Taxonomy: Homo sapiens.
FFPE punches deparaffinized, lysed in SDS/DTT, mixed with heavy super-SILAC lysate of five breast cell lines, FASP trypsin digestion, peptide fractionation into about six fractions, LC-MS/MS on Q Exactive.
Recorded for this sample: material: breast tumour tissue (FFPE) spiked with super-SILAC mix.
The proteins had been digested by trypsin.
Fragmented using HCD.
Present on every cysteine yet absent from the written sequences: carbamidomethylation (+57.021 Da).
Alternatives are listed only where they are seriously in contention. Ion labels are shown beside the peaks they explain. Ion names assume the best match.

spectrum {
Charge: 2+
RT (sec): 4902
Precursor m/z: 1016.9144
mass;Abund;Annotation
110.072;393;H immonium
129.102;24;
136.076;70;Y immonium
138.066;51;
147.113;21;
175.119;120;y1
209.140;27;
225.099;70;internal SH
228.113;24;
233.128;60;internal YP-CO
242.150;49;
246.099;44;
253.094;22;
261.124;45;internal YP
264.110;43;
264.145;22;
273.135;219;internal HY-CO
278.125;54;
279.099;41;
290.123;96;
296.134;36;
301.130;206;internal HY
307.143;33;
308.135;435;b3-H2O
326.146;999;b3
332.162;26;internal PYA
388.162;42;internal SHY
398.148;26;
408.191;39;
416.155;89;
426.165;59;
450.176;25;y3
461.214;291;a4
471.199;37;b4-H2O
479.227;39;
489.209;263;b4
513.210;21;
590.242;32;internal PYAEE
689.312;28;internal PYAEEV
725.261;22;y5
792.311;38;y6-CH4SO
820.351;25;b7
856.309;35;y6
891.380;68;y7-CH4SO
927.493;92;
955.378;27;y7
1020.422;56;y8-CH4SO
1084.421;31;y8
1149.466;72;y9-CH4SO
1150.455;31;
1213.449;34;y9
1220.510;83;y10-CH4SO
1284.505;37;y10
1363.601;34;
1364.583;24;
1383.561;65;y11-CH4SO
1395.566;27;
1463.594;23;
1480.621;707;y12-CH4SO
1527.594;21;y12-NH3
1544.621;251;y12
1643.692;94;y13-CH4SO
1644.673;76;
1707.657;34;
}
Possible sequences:
- TSHYPYAEEVMQM(+15.99)CDR (confidence 75%)
- TSHYPYAEEVM(+15.99)QMCDR (confidence 20%)
These differ only in where the modification sits.
Protein: Beta-glucuronidase (GUSB, P08236)
Residues: 383-398
Measured neutral mass: 2031.814 Da